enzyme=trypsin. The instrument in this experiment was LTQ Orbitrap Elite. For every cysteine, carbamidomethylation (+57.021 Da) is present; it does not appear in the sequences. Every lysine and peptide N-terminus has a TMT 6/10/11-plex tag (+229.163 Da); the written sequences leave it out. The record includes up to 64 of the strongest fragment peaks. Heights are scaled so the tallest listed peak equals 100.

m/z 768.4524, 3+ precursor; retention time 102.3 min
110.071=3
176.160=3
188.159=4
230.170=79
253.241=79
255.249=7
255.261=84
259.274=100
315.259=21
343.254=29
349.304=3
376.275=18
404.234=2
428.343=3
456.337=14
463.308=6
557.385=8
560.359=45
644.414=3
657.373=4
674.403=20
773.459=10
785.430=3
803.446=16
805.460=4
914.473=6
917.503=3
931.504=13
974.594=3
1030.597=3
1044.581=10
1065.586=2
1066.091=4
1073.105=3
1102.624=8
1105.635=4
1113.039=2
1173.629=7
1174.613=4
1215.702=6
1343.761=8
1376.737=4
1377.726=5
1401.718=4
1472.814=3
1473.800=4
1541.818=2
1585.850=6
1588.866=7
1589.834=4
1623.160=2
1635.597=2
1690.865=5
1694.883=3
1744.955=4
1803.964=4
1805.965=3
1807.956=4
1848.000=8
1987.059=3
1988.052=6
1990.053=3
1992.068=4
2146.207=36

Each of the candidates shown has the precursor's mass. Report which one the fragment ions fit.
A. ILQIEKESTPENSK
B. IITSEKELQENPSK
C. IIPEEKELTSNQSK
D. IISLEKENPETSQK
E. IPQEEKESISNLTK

IITSEKELQENPSK, candidate B.

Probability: 0.99
Matched peaks:
  376.275 y1
  463.308 y2
  560.359 y3
  674.403 y4
  803.446 y5
  931.504 y6
  1044.581 y7
  1173.629 y8
  1848.000 y12
  343.254 b1
  456.337 b2
  557.385 b3
  644.414 b4
  773.459 b5
  657.373 y4-NH3
  785.430 y5-H2O
  914.473 y6-NH3
  315.259 a1
  428.343 a2
  230.170 cleaved tag